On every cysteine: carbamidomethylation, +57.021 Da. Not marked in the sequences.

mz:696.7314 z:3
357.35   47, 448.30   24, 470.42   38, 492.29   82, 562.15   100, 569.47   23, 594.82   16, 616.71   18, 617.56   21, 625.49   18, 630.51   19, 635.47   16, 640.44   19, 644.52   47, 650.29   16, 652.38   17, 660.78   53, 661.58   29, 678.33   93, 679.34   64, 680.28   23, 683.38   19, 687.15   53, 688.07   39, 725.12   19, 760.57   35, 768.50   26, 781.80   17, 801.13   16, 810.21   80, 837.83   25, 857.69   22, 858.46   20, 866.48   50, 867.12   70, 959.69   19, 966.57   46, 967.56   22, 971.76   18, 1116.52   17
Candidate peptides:
* AVTVRPSPSAPEGAAGAVLPLK (99%)
Molecular formula: C93H158N26O28
Monoisotopic mass: 2087.1739 Da
Precursor error: -0.7 ppm
Bonds covered: 11 of 21
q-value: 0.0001
Protein match: Peptidase S59 domain-containing protein (CHLRE_02g086887v5, A0A2K3E0Z7)
Position in protein: 1410-1431
Species: Chlamydomonas reinhardtii
Neutral mass: 2087.172 Da
Order not shown by the fragments: A1-V2, T3-R5, P6-S9, P11-G13, A15-G16, P20-L21
Peak assignments: 562.15 (y12 2+), 810.21 (b18 2+), 660.78 (b14 2+), 866.48 (b19 2+), 357.35 (y3), 966.57 (b10), 470.42 (y4), 760.57 (b17 2+), 768.50 (y8), 448.30 (b9 2+), 569.47 (y5), 857.69 (b19-H2O 2+), 967.56 (b10 13C), 725.12 (b16 2+), 959.69 (y20 2+), 640.44 (y6), 971.76 (b21 2+), 625.49 (b13 2+), 781.80 (y17 2+), 801.13 (b18-H2O 2+)

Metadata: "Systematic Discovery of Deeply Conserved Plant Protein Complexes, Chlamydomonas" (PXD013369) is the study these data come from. The sample originates from Chlamydomonas reinhardtii. Experimental condition: run type: fraction series; material: whole cells; fraction: 50. The sample was digested using trypsin. MS2 fragmentation method: CID. MS2 resolution: low (0.5 m/z tolerance).